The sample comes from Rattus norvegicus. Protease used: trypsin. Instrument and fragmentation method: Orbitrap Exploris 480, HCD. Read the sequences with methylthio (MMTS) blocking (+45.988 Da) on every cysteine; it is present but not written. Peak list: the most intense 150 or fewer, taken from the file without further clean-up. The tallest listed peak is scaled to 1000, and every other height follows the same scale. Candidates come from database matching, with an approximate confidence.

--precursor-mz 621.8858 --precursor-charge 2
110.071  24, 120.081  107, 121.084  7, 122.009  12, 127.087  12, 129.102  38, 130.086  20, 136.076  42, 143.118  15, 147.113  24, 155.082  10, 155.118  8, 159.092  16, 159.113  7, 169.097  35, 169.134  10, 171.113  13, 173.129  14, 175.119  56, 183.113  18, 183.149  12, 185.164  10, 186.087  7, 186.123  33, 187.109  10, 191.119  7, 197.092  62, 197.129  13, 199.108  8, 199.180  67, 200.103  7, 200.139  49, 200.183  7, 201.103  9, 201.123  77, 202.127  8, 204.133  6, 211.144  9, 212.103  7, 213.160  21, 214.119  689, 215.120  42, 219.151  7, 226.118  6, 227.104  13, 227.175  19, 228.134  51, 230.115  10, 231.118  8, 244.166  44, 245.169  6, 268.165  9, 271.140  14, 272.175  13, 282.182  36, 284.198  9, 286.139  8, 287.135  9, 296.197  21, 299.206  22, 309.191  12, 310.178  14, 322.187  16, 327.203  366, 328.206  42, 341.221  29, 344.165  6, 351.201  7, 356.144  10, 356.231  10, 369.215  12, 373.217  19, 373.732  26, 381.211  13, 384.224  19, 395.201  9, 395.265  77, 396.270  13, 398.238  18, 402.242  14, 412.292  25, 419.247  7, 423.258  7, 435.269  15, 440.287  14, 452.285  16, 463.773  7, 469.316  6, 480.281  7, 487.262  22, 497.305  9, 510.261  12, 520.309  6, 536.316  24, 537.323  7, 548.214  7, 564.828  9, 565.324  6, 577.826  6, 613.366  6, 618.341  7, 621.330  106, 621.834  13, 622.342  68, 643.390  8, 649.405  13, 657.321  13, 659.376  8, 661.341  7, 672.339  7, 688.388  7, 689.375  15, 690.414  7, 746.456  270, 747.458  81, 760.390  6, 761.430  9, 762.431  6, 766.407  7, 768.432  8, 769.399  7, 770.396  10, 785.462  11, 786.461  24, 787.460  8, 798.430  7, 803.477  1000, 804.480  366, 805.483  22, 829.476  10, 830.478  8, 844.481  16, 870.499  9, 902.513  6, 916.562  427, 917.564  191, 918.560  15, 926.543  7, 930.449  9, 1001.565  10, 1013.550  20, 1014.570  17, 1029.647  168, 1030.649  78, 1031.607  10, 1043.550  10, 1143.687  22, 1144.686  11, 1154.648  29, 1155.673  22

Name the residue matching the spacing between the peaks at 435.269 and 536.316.
The residue matching the gap of 101.047 is threonine (T), residue mass 101.048.

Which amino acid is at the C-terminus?
It is arginine (R).

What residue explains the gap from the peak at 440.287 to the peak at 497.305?
Spacing 57.018 -> glycine (G), residue mass 57.021.

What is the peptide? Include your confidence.
VNLIGPLTLFR (99%)

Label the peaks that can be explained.
y(7) 803.477
b(2) 214.119
y(8) 916.562
b(3) 327.203
y(7) M+1 804.480
y(6) 746.456
y(8) M+1 917.564
y(9) 1029.647
immonium F 120.081
y(6) M+1 747.458
y(9) M+1 1030.649
int. LI-CO 199.180
b(2)-NH3 197.092
y(1) 175.119
int. NL 228.134
int. NL-CO 200.139
b(2) M+1 215.120
b(3) M+1 328.206
a(2) 186.123
int. NLI 341.221
y(6)^2+ 373.732
a(4) 412.292
y(4) 536.316
a(3) 299.206
y(7) M+2 805.483
y(10) 1143.687
int. LI 227.175
int. NLIG 398.238
y(2) 322.187
y(3) 435.269
y(8) M+2 918.560
int. IG-CO 143.118
b(3)-NH3 310.178
b(4) 440.287
y(7)^2+ 402.242
y(5) 649.405
int. IG 171.113
b(3)-H2O 309.191
int. PL-CO 183.149
int. GPLT 369.215
int. GP-CO 127.087
y(10) M+1 1144.686
y(7)-H2O 785.462
int. GP 155.082
b(5) 497.305
int. IGP 268.165
int. PL 211.144
int. LIG 284.198
int. LI-CO M+1 200.183
b(5)-NH3 480.281
immonium F M+1 121.084
b(4)-NH3 423.258
b(7)-NH3 690.414
y(4) M+1 537.323
precursor-NH3^2+ 613.366
a(5) 469.316

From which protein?
Phosphatidylcholine translocator ABCB4 (Abcb4, Q08201), residues 34 to 44.

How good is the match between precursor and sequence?
The calculated m/z comes out at 621.8821, for an error of +6.0 ppm.